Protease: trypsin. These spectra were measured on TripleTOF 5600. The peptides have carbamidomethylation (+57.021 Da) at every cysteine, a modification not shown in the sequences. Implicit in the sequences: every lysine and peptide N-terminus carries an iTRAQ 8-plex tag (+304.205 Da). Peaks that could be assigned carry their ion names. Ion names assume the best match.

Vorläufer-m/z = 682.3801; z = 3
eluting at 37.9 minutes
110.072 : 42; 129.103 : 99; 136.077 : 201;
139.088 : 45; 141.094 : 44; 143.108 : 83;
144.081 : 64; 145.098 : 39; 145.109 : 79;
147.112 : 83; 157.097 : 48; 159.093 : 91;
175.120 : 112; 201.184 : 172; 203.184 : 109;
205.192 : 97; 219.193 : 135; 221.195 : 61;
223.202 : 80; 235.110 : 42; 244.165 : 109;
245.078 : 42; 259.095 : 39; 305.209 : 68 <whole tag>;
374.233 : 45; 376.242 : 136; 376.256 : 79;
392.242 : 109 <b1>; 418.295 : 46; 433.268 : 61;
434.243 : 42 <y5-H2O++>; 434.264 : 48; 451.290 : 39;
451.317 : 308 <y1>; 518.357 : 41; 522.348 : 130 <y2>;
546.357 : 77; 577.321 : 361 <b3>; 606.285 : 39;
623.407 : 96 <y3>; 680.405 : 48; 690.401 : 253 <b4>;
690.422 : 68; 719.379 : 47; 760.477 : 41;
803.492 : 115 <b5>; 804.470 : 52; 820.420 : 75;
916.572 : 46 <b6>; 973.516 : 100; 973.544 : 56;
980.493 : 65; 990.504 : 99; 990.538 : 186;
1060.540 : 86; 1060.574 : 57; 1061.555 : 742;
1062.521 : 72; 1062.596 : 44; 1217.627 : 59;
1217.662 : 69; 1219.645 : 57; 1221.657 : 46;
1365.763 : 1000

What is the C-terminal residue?
K, lysine.

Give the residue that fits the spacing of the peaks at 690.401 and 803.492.
gap=113.091; residue=leucine or isoleucine (L/I); residue mass=113.084

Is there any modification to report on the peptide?
No, there is none to report.

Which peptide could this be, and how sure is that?
SANILLDEDFTAK
Chance of being right: 99%